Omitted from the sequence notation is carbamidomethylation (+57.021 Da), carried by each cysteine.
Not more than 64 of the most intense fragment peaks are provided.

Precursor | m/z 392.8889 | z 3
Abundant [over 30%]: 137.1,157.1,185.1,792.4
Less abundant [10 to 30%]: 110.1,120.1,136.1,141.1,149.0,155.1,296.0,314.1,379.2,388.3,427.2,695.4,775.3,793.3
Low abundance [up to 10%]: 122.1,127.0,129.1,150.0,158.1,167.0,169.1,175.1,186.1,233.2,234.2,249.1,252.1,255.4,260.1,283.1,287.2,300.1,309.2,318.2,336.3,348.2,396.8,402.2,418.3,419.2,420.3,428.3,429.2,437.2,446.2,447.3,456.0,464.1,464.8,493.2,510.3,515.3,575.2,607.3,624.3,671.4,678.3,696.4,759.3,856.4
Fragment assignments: 157.1 is a2, 185.1 is y1 or b2, 314.1 is y2, 427.2 is y3, 296.0 is y2-H2O, 856.4 is y7, 759.3 is y6, 418.3 is b4
Matches: {"ALK(+8)PANM(ox)LER(+10)": 0.98}
Formula: C37[13C]12H87N9[15N]6O15S | Theoretical neutral mass: 1175.6451 Da | Explained intensity: 19% | Bond coverage: 4 of 9 | Protein match: N-alpha-acetyltransferase 15, NatA auxiliary subunit (NAA15, Q9BXJ9) | Protein positions: 267-276 | Protein's organism: Homo sapiens | Measured neutral mass: 1175.645 Da | Residues whose order the peaks leave open: A1-K3, A5-M7, E9-R10

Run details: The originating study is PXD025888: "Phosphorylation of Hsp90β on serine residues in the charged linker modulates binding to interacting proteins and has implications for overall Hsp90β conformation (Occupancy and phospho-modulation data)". The sample analysed here came from Homo sapiens. MS instrument: Orbitrap Fusion. The fragment scans are low resolution (about ±0.5 m/z).